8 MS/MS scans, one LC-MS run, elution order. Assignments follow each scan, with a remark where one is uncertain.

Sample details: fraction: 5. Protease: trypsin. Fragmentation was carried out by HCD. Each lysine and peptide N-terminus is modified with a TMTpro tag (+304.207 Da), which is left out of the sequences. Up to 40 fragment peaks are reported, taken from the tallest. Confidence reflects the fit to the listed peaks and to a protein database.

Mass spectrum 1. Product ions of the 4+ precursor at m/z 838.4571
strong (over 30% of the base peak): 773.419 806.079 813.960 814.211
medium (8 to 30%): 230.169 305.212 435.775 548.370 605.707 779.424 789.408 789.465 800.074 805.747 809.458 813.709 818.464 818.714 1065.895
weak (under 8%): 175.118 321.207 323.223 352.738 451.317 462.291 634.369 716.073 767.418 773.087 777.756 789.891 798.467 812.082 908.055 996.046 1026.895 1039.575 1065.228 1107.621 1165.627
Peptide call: KADS(+79.97)DSEDKGEESKPK
ID confidence: less likely
Close rivals: KADSDS(+79.97)EDKGEESKPK (less likely)
The peaks do not settle the modification site.
Precursor neutral mass: 3349.799 Da
Fragment annotation (first sequence): 305.212: cleaved tag | 451.317: y1 | 462.291: b3++ | 548.370: y2 | 605.707: y8+++ | 716.073: y11+++ | 813.960: prec-H3PO4++++ | 814.211: prec-H3PO4++++ isotope | 908.055: y8++ | 1107.621: b5-H3PO4 | 1165.627: y13-H3PO4++

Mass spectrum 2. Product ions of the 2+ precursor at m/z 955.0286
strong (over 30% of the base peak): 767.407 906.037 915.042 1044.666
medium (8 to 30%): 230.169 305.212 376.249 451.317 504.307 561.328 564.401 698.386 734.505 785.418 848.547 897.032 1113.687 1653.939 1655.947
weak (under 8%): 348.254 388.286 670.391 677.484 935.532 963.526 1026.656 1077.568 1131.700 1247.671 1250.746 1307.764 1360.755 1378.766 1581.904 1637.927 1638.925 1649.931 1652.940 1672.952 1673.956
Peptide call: AQGHS(+79.97)PVNGLLK
ID confidence: almost certain
Modifications: phosphorylation on S5
Calculated mass: 1908.0479 Da
Precursor neutral mass: 1908.043 Da
Fragment annotation: 305.212: cleaved tag | 348.254: a1 | 376.249: b1 | 451.317: y1 | 504.307: b2 | 561.328: b3 | 564.401: y2 | 670.391: a4 | 677.484: y3 | 698.386: b4 | 734.505: y4 | 767.407: y11++ | 848.547: y5 | 906.037: prec-H3PO4++ | 963.526: b7-H3PO4 | 1044.666: y7 | 1077.568: b8-H3PO4 | 1113.687: y8-H3PO4 | 1247.671: b10-H3PO4 | 1250.746: y9-H3PO4 | 1307.764: y10-H3PO4 | 1360.755: b11-H3PO4

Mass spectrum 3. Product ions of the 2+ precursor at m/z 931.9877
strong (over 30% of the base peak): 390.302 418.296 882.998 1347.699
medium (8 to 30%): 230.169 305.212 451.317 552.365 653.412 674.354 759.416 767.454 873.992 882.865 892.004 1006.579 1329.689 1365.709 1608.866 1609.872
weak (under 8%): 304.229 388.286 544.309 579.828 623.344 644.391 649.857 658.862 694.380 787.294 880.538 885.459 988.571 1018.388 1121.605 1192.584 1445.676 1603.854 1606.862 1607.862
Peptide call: IPEDGS(+79.97)LNTTK
ID confidence: almost certain
Modifications: phosphorylation on S6
Calculated mass: 1861.9684 Da
Precursor neutral mass: 1861.961 Da
Fragment annotation: 305.212: cleaved tag | 390.302: a1 | 418.296: b1 | 451.317: y1 | 552.365: y2 | 644.391: b3 | 653.412: y3 | 674.354: y10-H3PO4++ | 759.416: b4 | 767.454: y4 | 880.538: y5 | 882.998: prec-H3PO4++ | 885.459: b6-H3PO4 | 1006.579: y7-H3PO4 | 1121.605: y8-H3PO4 | 1347.699: y10-H3PO4 | 1445.676: y10

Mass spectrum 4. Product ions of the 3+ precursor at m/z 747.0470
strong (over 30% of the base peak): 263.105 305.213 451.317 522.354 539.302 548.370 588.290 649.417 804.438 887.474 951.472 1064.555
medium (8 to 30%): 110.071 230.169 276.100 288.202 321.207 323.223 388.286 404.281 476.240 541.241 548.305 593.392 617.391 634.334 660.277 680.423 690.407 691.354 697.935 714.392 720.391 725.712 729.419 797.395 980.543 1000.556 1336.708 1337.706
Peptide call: AEEGLM(+15.99)LPPHES(+79.97)PK
ID confidence: almost certain
Modifications: oxidation on M6 and phosphorylation on S12
Calculated mass: 2238.1253 Da
Precursor neutral mass: 2238.119 Da
Fragment annotation: 110.071: imm H | 305.213: cleaved tag | 451.317: y1 | 539.302: y7-H3PO4++ | 548.370: y2 | 588.290: y7++ | 617.391: y3-H3PO4 | 634.334: b3 | 691.354: b4 | 714.392: prec-H3PO4+++ | 725.712: prec-CH4SO+++ | 797.395: b12-H3PO4++ | 804.438: b5 | 887.474: b6-CH4SO | 951.472: b6 | 980.543: y6-H3PO4 | 1000.556: b7-CH4SO | 1064.555: b7 | 1337.706: y9-H3PO4

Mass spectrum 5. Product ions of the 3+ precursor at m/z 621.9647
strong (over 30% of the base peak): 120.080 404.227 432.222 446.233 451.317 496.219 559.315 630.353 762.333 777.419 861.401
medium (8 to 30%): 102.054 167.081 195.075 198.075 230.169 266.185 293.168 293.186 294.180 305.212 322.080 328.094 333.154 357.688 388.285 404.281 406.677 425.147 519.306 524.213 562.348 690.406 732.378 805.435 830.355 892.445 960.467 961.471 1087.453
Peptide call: AS(+79.97)GTEAADFALPSSR
ID confidence: about even
Close rivals: ASGT(+79.97)EAADFALPSSR (less likely)
The peaks do not settle the modification site.
Precursor neutral mass: 1862.872 Da
Fragment annotation (first sequence): 102.054: imm E | 120.080: imm F | 305.212: cleaved tag | 446.233: y4 | 559.315: y5 | 630.353: y6 | 732.378: b5-H3PO4 | 777.419: y7 | 830.355: b5 | 892.445: y8 | 1087.453: b8

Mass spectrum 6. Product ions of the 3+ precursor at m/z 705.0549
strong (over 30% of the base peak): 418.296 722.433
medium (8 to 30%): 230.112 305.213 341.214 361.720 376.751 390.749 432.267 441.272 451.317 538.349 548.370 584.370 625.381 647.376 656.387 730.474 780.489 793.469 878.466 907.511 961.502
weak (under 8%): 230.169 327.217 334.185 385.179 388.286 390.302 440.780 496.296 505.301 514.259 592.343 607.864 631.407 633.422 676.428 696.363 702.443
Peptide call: LPS(+79.97)PVTQVNAPSSK
ID confidence: almost certain
Modifications: phosphorylation on S3
Calculated mass: 2112.1477 Da
Precursor neutral mass: 2112.143 Da
Fragment annotation: 230.112: int(TQ) | 305.213: cleaved tag | 361.720: y4++ | 390.302: a1 | 418.296: b1 | 451.317: y1 | 538.349: y2 | 584.370: b3-H3PO4 | 625.381: y3 | 722.433: y4 | 780.489: b5-H3PO4 | 793.469: y5 | 878.466: b5 | 907.511: y6 | 961.502: b6-H2O

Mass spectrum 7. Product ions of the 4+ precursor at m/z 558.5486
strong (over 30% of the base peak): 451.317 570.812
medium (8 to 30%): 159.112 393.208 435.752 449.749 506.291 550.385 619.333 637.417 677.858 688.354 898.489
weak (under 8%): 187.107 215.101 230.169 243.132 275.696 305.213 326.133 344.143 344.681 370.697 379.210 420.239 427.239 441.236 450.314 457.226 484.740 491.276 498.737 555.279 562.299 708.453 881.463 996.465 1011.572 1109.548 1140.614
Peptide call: DAQS(+79.97)PLLEVDAASVK
ID confidence: almost certain
Modifications: phosphorylation on S4
Calculated mass: 2230.1743 Da
Precursor neutral mass: 2230.165 Da
Fragment annotation: 159.112: int(SV-CO) | 187.107: int(SV) | 215.101: int(VD) | 243.132: int(LE) | 275.696: y2++ | 305.213: cleaved tag | 326.133: int(EVD-H2O) | 344.143: int(EVD) | 420.239: b1 | 451.317: y1 | 457.226: int(LEVD) | 491.276: b2 | 550.385: y2 | 619.333: b3 | 637.417: y3 | 688.354: b4-H3PO4 | 708.453: y4 | 898.489: b6-H3PO4 | 996.465: b6 | 1011.572: b7-H3PO4 | 1109.548: b7 | 1140.614: b8-H3PO4

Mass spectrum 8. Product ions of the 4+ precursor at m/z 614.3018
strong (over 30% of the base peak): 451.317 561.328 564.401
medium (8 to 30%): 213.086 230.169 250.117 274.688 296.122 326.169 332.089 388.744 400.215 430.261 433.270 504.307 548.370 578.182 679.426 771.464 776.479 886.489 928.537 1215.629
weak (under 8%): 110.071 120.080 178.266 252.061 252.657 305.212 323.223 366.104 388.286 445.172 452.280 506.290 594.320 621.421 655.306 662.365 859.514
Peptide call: GAAGPLDM(+15.99)S(+79.97)LPST(+79.97)PDIK
ID confidence: about even
Close rivals: GAAGPLDM(+15.99)SLPS(+79.97)T(+79.97)PDIK (less likely)
The peaks do not settle the modification site.
Precursor neutral mass: 2453.178 Da
Fragment annotation (first sequence): 213.086: int(PD) | 305.212: cleaved tag | 326.169: int(PLD) | 366.104: int(PST(+79.97)) | 388.744: y4++ | 430.261: y5-H3PO4++ | 433.270: b2 | 451.317: y1 | 504.307: b3 | 561.328: b4 | 564.401: y2 | 578.182: int(PST(+79.97)PD) | 679.426: y3 | 771.464: b6 | 776.479: y4 | 859.514: y5-H3PO4 | 886.489: b7 | 1215.629: b10-H3PO4